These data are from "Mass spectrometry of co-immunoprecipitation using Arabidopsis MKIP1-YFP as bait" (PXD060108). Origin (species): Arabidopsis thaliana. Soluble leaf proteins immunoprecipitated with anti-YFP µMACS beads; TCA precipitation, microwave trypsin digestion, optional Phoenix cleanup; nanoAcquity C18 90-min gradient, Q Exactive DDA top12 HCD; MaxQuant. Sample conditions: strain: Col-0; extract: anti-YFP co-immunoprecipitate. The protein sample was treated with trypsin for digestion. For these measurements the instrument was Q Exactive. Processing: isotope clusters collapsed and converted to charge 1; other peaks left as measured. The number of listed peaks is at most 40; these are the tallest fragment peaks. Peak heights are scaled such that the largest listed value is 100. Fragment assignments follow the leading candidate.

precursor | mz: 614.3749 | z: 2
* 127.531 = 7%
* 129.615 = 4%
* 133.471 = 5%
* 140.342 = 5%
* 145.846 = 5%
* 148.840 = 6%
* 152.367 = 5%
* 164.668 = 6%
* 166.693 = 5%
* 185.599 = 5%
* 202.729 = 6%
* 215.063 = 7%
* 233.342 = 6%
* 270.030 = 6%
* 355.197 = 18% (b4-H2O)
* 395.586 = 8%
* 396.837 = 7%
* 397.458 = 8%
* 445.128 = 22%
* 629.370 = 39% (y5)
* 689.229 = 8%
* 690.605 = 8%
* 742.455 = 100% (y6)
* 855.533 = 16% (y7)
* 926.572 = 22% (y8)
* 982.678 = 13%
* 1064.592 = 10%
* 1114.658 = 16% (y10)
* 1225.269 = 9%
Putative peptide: LSTAILNQVIR (0.99)
Matched intensity: 55%
Cleavages seen: 5 of 10
Neutral mass: 1226.735 Da
Order not fixed by the main ion series: S2-T3, N7-R11